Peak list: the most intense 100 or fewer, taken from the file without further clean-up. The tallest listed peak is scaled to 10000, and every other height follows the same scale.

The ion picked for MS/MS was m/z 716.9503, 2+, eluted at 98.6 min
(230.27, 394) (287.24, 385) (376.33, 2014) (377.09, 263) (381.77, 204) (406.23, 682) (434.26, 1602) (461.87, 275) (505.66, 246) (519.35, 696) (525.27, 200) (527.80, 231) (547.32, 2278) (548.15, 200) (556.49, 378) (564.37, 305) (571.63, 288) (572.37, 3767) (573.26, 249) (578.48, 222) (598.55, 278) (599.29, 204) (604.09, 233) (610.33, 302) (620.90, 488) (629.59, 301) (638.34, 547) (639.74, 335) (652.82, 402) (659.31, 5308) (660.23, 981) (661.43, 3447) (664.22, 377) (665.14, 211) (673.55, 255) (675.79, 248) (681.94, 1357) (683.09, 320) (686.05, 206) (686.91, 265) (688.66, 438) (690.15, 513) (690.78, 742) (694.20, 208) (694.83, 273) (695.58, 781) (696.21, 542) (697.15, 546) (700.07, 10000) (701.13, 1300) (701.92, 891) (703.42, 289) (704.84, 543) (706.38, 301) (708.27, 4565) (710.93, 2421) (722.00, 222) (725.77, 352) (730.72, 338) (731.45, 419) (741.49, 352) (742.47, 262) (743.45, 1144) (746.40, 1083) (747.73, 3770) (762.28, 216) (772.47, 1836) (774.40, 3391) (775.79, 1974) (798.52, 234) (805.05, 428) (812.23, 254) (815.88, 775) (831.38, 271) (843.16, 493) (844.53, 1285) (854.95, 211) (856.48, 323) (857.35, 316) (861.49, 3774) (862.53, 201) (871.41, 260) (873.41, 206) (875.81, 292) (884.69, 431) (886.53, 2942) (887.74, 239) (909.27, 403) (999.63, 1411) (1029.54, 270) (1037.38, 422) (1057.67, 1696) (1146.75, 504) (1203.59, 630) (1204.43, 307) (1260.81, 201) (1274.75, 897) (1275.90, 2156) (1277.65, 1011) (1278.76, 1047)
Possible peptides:
  [+229.1629]-GFINISPVK[+229.1629] [99%]
Precursor error: +0.4 ppm; Explained intensity: 46%; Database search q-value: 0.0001; Source protein: Mast/stem cell growth factor receptor Kit (Kit, P05532); Residues: 314-322; Order not shown by the fragments: P7-V8
Fragment matches: 287.24 [b1], 376.33 [y1], 406.23 [a2], 434.26 [b2], 519.35 [a3], 547.32 [b3], 548.15 [b3 isotope], 572.37 [y3], 573.26 [y3 isotope], 659.31 [y4], 660.23 [y4 isotope], 661.43 [b4], 708.27 [precursor-H2O++], 772.47 [y5], 774.40 [b5], 844.53 [b6-NH3], 861.49 [b6], 862.53 [b6 isotope], 886.53 [y6], 999.63 [y7], 1057.67 [b8], 1146.75 [y8]

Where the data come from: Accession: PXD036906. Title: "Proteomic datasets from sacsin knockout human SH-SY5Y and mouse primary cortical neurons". Taxonomy: Mus musculus. Protein digestion was performed with trypsin. Fragmentation method: CID. MS2 resolution: low (0.5 m/z tolerance).